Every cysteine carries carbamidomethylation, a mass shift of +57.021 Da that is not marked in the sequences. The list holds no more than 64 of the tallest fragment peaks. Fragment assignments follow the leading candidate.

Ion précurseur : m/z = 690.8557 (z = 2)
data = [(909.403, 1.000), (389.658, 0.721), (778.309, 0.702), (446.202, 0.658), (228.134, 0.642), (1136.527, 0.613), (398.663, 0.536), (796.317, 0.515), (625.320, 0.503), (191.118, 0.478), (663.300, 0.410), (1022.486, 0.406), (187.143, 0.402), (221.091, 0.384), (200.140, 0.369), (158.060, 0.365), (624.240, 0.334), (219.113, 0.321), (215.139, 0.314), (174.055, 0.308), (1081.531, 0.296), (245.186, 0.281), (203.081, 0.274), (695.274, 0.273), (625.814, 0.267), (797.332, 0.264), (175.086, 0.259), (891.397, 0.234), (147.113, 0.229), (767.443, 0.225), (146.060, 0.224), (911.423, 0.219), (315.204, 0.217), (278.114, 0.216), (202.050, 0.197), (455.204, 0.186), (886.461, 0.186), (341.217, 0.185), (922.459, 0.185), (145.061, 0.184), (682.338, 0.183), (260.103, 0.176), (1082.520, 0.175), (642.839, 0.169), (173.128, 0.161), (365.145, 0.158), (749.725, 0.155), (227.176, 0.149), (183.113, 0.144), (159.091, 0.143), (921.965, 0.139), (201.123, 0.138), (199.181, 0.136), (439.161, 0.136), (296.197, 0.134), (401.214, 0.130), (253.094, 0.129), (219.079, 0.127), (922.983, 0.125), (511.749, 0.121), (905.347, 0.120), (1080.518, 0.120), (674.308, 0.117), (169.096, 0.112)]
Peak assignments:
m/z 187.143: internal-TL-CO
m/z 200.140: internal-LN-CO
m/z 215.139: internal-TL
m/z 227.176: y2-H2O+
m/z 228.134: internal-LN
m/z 245.186: y2+
m/z 253.094: b2+
m/z 341.217: y3-H2O+
m/z 389.658: b8-H2O++
m/z 398.663: b8++
m/z 439.161: b4+
m/z 446.202: b9-H2O++
m/z 455.204: b9++
m/z 511.749: b10++
m/z 624.240: b6+
m/z 625.320: b12++
m/z 682.338: p-NH3++
m/z 695.274: b7+
m/z 778.309: b8-H2O+
m/z 796.317: b8+
m/z 891.397: b9-H2O+
m/z 909.403: b9+
m/z 1022.486: b10+
m/z 1136.527: b11+
Proposed peptides:
1. HDADGQATLLNLL 0.99
Modified residues: none; Formula: C59H97N17O21; Matched intensity: 53%; Bond coverage: 9 of 12; Peptide ends: one end was not made by the enzyme; Residues whose order the peaks leave open: H1-D2, A3-D4, G5-Q6

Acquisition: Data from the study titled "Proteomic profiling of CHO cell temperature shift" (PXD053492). Species sampled: Cricetulus griseus. Sample conditions: strain: CHO-K1 (monoclonal antibody producing); material: cells; medium: SFM-II; treatment: temperature shift to 31 °C. Cleavage enzyme: trypsin. The fragmentation method was HCD, and the measurements were made on Orbitrap Eclipse.